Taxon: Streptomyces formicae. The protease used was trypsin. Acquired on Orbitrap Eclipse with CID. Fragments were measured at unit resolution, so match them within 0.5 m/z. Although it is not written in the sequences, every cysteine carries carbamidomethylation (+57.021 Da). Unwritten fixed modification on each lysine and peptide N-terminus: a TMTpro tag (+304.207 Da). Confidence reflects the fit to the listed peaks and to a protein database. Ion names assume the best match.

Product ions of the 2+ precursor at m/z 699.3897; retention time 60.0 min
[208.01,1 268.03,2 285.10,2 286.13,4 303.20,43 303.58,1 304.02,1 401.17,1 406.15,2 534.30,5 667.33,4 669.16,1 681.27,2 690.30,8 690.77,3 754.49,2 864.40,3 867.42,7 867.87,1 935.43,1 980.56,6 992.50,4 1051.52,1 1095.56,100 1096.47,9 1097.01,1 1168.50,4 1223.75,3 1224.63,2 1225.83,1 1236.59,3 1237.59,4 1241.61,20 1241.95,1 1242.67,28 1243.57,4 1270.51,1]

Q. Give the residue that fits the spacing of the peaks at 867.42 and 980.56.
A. The step is 113.14; leucine or isoleucine (L/I) has residue mass 113.08 and matches it.

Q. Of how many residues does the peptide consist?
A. 10 amino acid residues.

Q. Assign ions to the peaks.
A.
- y2 +QR, 303.20
- y7, 864.40
- y9 +GA, 992.50
- b3 +TGA, 534.30
- b5 +YG, 754.49
- b6 +L, 867.42
- b7 +I, 980.56
- b8 +D, 1095.56
- b9 +Q, 1223.75
- y2-H2O, 285.10
- y2-NH3, 286.13
- precursor-H2O^2, 690.30
- b8 iso1, 1096.47
- b9 iso1, 1224.63

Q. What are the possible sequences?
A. TGAYGLIDQR
Confidence: 0.99
Other possibilities: none close

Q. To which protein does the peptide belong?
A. Zinc metalloproteinase / aureolysin (KY5_6977c, A0A291QKM1), residues 318 to 327.